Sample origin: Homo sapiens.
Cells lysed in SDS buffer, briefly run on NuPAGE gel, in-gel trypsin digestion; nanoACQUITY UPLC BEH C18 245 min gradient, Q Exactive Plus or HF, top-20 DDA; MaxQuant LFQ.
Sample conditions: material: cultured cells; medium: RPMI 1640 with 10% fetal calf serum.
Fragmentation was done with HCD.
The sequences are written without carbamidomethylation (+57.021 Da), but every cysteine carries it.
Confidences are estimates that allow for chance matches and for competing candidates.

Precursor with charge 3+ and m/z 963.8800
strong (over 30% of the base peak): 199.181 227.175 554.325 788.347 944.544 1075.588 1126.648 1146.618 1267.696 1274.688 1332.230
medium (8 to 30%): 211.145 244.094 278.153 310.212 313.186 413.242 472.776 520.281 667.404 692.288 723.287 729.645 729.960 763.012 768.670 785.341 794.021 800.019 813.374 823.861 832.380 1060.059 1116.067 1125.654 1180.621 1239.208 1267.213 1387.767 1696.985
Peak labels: 278.153 y2 +MK, 520.281 y4 +EL, 944.544 y8, 472.776 y8(2+), 1075.588 y9 +M, 1146.618 y10 +A, 1274.688 y11 +Q, 1387.767 y12 +I, 1696.985 y15 +PLV, 1125.654 y20(2+), 1267.213 y23(2+) +GPE, 227.175 b2 +IL, 413.242 b4 +EG, 199.181 a2, 211.145 internal PL, 310.212 internal PLV, 313.186 internal IQA, 554.325 internal PSQLK, 667.404 internal PTLIEL
Ranked matches:
- ILEGPEPSQLKPLVIQAMPTLIELMK picked at isotope +1 (90%)
Calculated monoisotopic mass: 2887.6167 Da; Bond coverage: 12 of 25; Residues the ladder does not order: P5-E6, P7-K11, P12-V14, P19-I22, E23-L24, M25-K26